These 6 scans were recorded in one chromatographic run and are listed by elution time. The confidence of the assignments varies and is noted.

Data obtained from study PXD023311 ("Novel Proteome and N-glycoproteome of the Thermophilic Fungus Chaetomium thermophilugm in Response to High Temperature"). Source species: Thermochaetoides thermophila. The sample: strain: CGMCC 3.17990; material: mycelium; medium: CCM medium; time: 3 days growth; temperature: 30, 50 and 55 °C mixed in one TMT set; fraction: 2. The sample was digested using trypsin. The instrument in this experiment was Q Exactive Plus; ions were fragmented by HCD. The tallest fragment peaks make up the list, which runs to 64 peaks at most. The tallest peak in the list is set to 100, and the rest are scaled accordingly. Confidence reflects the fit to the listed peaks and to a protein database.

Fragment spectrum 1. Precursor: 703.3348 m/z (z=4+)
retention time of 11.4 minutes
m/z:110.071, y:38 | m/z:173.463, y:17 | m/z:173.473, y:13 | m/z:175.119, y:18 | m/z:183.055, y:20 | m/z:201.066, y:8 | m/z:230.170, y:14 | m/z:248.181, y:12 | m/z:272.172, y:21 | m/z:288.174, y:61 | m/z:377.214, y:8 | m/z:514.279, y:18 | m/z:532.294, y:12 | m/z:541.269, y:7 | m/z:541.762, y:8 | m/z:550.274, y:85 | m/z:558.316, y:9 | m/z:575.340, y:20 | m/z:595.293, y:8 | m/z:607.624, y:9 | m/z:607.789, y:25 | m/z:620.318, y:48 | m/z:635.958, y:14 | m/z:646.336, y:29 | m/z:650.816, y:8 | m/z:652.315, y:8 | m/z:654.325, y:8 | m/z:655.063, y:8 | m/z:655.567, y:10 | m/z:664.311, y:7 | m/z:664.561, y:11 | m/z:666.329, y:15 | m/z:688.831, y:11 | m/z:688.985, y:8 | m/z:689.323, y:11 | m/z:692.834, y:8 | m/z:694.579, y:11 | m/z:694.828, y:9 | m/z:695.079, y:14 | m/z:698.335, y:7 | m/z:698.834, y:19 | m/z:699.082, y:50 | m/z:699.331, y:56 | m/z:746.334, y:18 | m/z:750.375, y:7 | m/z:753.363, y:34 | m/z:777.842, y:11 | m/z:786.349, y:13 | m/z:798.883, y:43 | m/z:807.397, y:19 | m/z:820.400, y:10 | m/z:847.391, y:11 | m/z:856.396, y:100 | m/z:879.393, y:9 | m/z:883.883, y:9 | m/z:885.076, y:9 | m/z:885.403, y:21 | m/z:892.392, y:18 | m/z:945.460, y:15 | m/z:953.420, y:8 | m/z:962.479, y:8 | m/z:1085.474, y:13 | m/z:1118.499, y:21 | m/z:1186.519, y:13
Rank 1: (tmt)-STNNPQRPDQNDDHGSQDFRPR [0.99]
Theoretical neutral mass: 2809.3079 Da; Error: +0.8 ppm; Intensity explained: 66%
Peak identities:
y1	175.119
y2	272.172
y4	575.340
y4++	288.174
y8	962.479
y9++	550.274
y10++	607.789
y13++	786.349
y15++	892.392
b3	532.294
b4	646.336
b7++	514.279
b9++	620.318
b12++	798.883
b13++	856.396
b15+++	635.958
b18++	1118.499
y4-NH3	558.316
y8-NH3	945.460
y9-H2O++	541.269
y9-NH3++	541.762
y13-NH3++	777.842
y15-NH3++	883.883
b13-H2O++	847.391
prec-H2O++++	698.834
prec-NH3++++	699.082
imm H	110.071
tag ion	230.170
prec-NH3++++ isotope	699.331

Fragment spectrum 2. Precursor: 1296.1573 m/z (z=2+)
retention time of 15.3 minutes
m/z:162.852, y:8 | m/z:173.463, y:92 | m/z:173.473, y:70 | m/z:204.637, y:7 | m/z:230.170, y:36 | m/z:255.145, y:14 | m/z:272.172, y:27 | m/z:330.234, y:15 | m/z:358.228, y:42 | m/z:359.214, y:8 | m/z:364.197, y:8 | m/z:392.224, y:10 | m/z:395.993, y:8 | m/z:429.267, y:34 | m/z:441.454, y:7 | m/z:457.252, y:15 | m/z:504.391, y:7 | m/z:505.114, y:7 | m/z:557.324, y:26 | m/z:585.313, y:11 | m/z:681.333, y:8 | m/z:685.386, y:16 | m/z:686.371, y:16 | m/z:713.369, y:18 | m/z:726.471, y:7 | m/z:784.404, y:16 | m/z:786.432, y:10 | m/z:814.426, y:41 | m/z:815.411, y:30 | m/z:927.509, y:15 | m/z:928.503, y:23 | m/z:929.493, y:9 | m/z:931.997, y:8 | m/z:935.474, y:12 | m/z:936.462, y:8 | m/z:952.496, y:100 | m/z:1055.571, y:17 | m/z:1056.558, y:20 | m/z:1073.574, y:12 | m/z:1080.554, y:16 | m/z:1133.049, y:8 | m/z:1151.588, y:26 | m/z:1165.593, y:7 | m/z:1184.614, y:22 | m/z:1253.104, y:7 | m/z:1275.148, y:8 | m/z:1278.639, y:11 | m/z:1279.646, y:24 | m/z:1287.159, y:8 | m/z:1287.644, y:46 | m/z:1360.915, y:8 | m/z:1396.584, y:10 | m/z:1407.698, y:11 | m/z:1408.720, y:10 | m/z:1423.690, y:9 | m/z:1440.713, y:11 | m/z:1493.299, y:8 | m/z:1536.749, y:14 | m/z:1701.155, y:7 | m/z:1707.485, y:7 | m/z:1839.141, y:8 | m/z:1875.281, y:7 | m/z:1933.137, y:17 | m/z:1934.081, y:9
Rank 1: (tmt)-QAQQELQQ(deam)QQAQPAAQQGQPR [0.95]
Theoretical neutral mass: 2590.3051 Da; Error: -1.9 ppm; Intensity explained: 56%
Peak identities:
y2	272.172
y4	457.252
y5	585.313
y6	713.369
y7	784.404
y9	952.496
y10	1080.554
y11	1151.588
y12	1279.646
y13	1407.698
y14	1536.749
b1	358.228
b2	429.267
b3	557.324
b4	685.386
b5	814.426
b6	927.509
b7	1055.571
b8	1184.614
b10	1440.713
y2-NH3	255.145
y9-NH3	935.474
b10-NH3	1423.690
a1	330.234
a5	786.432
prec-H2O++	1287.159
prec-NH3++	1287.644
tag ion	230.170

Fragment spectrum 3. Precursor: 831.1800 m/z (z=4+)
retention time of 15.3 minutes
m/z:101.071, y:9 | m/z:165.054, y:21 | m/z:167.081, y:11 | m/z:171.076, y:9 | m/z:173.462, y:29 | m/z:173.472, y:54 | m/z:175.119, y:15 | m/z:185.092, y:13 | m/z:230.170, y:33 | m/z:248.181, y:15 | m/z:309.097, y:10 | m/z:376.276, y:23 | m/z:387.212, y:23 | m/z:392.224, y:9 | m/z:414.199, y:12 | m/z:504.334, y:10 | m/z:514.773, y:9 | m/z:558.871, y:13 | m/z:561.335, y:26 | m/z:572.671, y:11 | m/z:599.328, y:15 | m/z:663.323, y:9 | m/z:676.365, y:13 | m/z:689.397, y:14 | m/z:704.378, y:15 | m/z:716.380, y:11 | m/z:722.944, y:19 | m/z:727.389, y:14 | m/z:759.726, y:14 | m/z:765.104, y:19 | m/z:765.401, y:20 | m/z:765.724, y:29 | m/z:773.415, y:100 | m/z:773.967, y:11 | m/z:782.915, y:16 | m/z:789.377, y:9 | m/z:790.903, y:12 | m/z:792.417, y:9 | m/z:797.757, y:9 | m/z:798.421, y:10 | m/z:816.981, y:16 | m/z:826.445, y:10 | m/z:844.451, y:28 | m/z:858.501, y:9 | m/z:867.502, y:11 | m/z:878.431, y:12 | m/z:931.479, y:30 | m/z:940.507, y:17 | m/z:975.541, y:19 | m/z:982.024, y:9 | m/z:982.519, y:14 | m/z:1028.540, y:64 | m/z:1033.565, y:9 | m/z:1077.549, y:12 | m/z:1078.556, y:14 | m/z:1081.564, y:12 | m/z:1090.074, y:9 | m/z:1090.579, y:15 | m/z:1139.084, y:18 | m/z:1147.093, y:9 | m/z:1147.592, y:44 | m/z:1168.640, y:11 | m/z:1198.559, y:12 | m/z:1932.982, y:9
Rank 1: (tmt)-K(tmt)K(tmt)D(cam)EAQTSTSENDDPSAPDTITAR [0.70]; else (tmt)-K(tmt)K(tmt)DE(cam)AQTSTSENDDPSAPDTITAR [0.05]
Peak identities (best match):
y1	175.119
y5	561.335
y6	676.365
y7	773.415
y7++	387.212
y8	844.451
y9	931.479
y10	1028.540
y10++	514.773
b3++	558.871
b6++	722.944
b8++	816.981
b9++	867.502
b11++	975.541
b13++	1090.074
b14++	1147.592
b14+++	765.401
b15+++	797.757
y8-H2O	826.445
b9-H2O++	858.501
b13-NH3++	1081.564
b14-NH3++	1139.084
internal PS-H2O	167.081
internal PS	185.092
imm Q	101.071
tag ion	230.170
b13++ isotope	1090.579

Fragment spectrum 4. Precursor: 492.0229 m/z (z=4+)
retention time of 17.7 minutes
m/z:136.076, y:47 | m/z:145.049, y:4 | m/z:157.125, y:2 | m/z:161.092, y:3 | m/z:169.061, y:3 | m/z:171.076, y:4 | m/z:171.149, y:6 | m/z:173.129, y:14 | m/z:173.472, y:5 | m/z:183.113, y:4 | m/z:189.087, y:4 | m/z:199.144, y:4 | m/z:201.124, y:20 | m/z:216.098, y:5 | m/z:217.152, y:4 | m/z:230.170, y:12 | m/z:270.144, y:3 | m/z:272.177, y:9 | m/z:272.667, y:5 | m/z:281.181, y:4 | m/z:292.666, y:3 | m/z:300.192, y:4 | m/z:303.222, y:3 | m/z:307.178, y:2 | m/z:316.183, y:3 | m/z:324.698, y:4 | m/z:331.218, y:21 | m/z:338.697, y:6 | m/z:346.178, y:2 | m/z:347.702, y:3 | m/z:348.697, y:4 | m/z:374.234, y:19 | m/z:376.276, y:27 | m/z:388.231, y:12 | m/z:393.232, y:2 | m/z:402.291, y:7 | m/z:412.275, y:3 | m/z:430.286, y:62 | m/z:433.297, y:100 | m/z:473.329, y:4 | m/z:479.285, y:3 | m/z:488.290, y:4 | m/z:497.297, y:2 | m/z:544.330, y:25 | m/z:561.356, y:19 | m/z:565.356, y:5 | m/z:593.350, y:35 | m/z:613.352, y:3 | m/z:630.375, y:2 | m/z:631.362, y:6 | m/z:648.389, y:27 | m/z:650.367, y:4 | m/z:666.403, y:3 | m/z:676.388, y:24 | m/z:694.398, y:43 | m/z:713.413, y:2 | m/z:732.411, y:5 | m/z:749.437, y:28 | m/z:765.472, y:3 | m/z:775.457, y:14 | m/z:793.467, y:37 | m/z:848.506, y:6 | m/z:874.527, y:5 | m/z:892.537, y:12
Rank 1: no peptide assigned

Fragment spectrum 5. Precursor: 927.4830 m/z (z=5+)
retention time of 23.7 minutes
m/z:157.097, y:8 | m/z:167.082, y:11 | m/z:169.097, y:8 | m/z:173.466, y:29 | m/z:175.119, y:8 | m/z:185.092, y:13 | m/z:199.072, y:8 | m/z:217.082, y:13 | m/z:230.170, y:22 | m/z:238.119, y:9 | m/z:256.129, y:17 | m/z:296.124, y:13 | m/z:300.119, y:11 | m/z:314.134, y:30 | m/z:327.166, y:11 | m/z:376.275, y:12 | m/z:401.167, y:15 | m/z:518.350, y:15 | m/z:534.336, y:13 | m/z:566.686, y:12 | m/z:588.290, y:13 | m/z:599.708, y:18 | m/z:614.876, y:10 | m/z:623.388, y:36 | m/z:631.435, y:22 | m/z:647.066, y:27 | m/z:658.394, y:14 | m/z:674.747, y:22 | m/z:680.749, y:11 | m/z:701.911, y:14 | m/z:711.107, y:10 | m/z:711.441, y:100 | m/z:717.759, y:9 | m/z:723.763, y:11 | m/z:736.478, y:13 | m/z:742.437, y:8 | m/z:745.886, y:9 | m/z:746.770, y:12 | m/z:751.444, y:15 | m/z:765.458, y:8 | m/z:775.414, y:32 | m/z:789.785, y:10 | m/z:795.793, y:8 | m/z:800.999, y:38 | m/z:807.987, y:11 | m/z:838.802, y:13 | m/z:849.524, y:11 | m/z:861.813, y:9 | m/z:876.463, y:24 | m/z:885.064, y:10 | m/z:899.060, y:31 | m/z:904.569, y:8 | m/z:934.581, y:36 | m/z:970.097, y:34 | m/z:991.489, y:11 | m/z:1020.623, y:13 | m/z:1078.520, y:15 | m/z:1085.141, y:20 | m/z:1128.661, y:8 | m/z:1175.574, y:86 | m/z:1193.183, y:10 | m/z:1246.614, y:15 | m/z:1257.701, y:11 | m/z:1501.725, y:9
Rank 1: (tmt)-K(tmt)STK(tmt)PIEEPVAATESEESESPTDPSAAPSDTPSMALTR with an M+2 precursor [0.99]
Theoretical neutral mass: 4630.3416 Da; Intensity explained: 69%
Peak identities:
y1	175.119
y7	775.414
y8	876.463
y9	991.489
y10	1078.520
y11	1175.574
y11++	588.290
y12	1246.614
y15	1501.725
b7++	736.478
b8++	800.999
b8+++	534.336
b9++	849.524
b9+++	566.686
b10++	899.060
b10+++	599.708
b11++	934.581
b11+++	623.388
b12++	970.097
b12+++	647.066
b13++	1020.623
b13+++	680.749
b14++	1085.141
b14+++	723.763
b15++	1128.661
b16++	1193.183
b16+++	795.793
b17++	1257.701
b17+++	838.802
internal SP-CO	157.097
internal SP-H2O	167.082
internal AP	169.097
internal SP	185.092
internal ES-H2O	199.072
internal ES	217.082
internal PSA-H2O	238.119
internal PSA	256.129
internal ESP-H2O	296.124
internal DPS	300.119
internal ESP	314.134
internal PSAA	327.166
internal SESP	401.167
tag ion	230.170

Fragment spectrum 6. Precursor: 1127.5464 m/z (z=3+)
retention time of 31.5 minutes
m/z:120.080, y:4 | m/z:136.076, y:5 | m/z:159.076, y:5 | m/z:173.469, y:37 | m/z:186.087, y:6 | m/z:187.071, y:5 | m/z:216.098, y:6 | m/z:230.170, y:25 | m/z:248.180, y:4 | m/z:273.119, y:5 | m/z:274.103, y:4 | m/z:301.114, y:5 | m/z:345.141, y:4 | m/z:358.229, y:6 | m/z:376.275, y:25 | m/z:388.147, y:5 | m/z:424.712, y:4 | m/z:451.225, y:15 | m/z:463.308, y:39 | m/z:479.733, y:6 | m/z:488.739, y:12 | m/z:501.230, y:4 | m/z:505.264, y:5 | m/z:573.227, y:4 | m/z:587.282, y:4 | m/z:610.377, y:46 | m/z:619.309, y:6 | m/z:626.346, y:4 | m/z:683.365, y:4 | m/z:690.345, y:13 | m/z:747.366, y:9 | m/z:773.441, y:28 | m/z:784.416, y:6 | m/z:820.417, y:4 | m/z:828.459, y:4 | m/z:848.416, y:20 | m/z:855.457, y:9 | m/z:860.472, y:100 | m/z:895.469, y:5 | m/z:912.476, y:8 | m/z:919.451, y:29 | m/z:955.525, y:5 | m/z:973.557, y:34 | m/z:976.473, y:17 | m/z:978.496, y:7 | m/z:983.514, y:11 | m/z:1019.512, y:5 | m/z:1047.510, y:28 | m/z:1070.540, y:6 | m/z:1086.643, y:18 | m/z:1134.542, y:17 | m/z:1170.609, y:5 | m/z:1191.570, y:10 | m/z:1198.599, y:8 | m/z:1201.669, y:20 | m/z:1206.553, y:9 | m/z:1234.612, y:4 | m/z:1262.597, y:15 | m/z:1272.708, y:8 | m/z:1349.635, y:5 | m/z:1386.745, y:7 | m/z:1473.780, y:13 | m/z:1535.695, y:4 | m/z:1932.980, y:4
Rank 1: (tmt)-QM(ox)GGAGTAGASGASADADGQSNADLISYFSK(tmt) with an M+1 precursor [0.98]
Theoretical neutral mass: 3378.6040 Da; Intensity explained: 84%
Peak identities:
y1	376.275
y2	463.308
y3	610.377
y4	773.441
y5	860.472
y6	973.557
y7	1086.643
y8	1201.669
y9	1272.708
y10	1386.745
y11	1473.780
b1	358.229
b2	505.264
b4	619.309
b5	690.345
b6	747.366
b7	848.416
b8	919.451
b9	976.473
b10	1047.510
b11	1134.542
b12	1191.570
b13	1262.597
b14	1349.635
b16	1535.695
b5-CH4SO	626.346
b6-CH4SO	683.365
b7-CH4SO	784.416
b8-CH4SO	855.457
b9-CH4SO	912.476
b10-CH4SO	983.514
b11-CH4SO	1070.540
b13-CH4SO	1198.599
a7	820.417
a10	1019.512
a13	1234.612
internal GT	159.076
internal GQ	186.087
internal AD	187.071
internal QS	216.098
internal GQS	273.119
internal SAD	274.103
internal DGQ	301.114
internal ASAD	345.141
internal DGQS	388.147
imm F	120.080
imm Y	136.076
tag ion	230.170